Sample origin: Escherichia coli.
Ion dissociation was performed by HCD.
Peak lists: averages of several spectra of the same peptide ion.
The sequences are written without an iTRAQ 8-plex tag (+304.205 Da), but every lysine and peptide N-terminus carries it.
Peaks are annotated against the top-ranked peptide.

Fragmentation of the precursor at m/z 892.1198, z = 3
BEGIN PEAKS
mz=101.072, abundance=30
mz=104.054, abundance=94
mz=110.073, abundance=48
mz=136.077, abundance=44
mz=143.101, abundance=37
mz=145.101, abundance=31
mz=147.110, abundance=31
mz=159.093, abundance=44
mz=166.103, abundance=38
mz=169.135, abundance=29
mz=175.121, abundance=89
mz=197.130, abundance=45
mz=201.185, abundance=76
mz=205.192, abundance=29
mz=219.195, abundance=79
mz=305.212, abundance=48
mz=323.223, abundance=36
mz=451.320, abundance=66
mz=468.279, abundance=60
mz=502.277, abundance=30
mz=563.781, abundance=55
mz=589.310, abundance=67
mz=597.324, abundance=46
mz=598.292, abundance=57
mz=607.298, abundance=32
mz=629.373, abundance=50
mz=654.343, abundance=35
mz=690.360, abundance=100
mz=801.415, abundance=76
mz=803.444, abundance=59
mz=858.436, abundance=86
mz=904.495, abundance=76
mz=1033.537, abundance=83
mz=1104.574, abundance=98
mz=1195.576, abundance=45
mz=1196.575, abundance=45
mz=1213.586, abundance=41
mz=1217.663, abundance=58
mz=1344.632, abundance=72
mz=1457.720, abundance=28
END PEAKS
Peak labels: 175.121 -> y1 +R, 502.277 -> y4 +NVN, 589.310 -> y5 +S, 690.360 -> y6 +T, 803.444 -> y7 +L, 904.495 -> y8 +T, 1033.537 -> y9 +E, 1104.574 -> y10 +A, 1217.663 -> y11 +I, 468.279 -> b1 +Y, 597.324 -> b2 +E, 654.343 -> b3 +G, 801.415 -> b4 +F, 858.436 -> b5 +G, 1213.586 -> b9, 1344.632 -> b10 +M, 1457.720 -> b11 +I, 1195.576 -> b9-H2O, 104.054 -> imm. M, 136.077 -> imm. Y, 305.212 -> whole tag, 1196.575 -> b9-H2O 13C
Likeliest peptide: YEGFGPNGSMIIAETLTSNVNR
Probability correct: 0.99
Modifications: only the fixed ones | Calculated mass: 2673.3375 Da | Intensity explained: 63% | Bonds covered: 16 of 21 | Protein: Probable transcriptional regulatory protein YeeN (yeeN, P0A8A2) | Residues: 84-105 | Species: Escherichia coli | Stretches of unproven order: P6-S9, N19-N21